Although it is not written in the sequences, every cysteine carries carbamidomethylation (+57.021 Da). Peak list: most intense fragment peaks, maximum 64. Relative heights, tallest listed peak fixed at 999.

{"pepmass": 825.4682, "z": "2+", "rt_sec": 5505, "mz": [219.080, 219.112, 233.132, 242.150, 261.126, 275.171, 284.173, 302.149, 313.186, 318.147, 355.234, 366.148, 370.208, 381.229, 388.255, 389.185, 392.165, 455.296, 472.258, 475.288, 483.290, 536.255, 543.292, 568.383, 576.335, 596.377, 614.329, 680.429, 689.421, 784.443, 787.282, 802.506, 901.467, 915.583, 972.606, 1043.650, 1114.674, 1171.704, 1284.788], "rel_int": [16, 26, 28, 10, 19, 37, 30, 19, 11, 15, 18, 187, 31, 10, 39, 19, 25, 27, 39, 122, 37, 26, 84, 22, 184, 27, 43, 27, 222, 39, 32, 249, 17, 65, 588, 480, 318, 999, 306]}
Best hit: FAM[Oxidation]LGAAGIILTSIGAK - confident, 99%
Mods: oxidation on M3; Precursor error: -0.2 ppm; Bond coverage: 13 of 16; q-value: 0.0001; Neutral mass: 1648.922 Da; Order taken from the database: F1-A2, G15-K17
Ions assigned:
  1171.704 y13
  972.606 y10
  1043.650 y11
  1114.674 y12
  1284.788 y14
  802.506 y8
  689.421 y7
  366.148 b3
  576.335 y6
  475.288 y5
  543.292 b6-CH4SO
  915.583 y9
  614.329 b7-CH4SO
  472.258 b5-CH4SO
  388.255 y4
  275.171 y3
  233.132 M[Oxidation]L-CO internal
  536.255 b5
  219.112 b2
  261.126 M[Oxidation]L internal
  389.185 AM[Oxidation]LG internal
  302.149 b3-CH4SO
  355.234 AGII internal
  219.080 AM[Oxidation] internal
  318.147 M[Oxidation]LG internal
  313.186 LGAA internal
  242.150 LGA internal

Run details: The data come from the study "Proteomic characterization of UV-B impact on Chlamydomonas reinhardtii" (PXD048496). Species: Chlamydomonas reinhardtii. Cells disrupted with glass beads; membrane-enriched pellet solubilized in SDS/Laemmli, stacked in NuPAGE gel, in-gel trypsin digestion; nanoLC-MS/MS on a C18 column with 120-min gradient, Q Exactive HF, label-free. enzyme=trypsin. Measurements were performed with Q Exactive HF as the instrument.